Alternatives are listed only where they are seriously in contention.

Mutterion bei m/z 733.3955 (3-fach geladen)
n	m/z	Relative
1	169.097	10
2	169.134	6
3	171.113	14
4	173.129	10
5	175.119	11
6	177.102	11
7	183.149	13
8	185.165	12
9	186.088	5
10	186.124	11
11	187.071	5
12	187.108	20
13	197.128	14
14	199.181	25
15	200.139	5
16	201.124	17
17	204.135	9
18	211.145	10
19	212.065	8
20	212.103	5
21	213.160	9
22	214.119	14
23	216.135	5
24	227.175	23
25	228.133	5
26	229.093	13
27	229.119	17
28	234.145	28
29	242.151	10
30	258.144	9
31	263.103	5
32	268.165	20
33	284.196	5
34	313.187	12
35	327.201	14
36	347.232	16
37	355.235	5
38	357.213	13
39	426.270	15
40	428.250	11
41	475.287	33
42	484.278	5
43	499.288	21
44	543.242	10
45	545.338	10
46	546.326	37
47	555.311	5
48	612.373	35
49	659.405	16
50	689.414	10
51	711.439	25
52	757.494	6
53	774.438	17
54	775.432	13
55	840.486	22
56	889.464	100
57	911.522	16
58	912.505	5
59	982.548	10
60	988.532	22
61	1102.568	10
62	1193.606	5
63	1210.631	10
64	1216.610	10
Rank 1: K[+58.0055]VAAALVEAANNVDDLAGALSK
Confidence: more likely than not, 75%
Other possibilities: another sequence or form (less likely, 25%)
Neutral mass: 2197.165 Da
Fragment annotation: 171.11 is int(VA), 185.17 is int(LV-28), 186.09 is int(AN), 186.12 is int(NV-28), 201.12 is y(4)-17(2+), 213.16 is int(LV), 214.12 is int(NV), 216.14 is y(2)-18, 229.09 is int(NN), 229.12 is int(VE), 234.15 is y(2), 242.15 is int(VAA), 268.17 is b(2)-18, 284.20 is int(ALV), 313.19 is int(VAAA), 327.20 is int(AAAL), 347.23 is y(3), 355.24 is int(AALV), 357.21 is b(3), 428.25 is b(4), 475.29 is y(5), 499.29 is b(5), 546.33 is y(6), 612.37 is b(6), 659.41 is y(7), 711.44 is b(7), 774.44 is y(8), 840.49 is b(8), 889.46 is y(9), 911.52 is b(9), 982.55 is b(10), 988.53 is y(10), 1102.57 is y(11), 1193.61 is b(12)-17, 1210.63 is b(12), 1216.61 is y(12)

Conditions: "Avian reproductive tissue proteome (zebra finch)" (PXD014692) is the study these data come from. This sample is of Taeniopygia guttata origin. Experimental condition: run type: fraction series; extract: RIPA buffer protein extract, SDS-PAGE in-gel tryptic digest. Digestion: trypsin. Instrument: Q Exactive; fragmentation: HCD.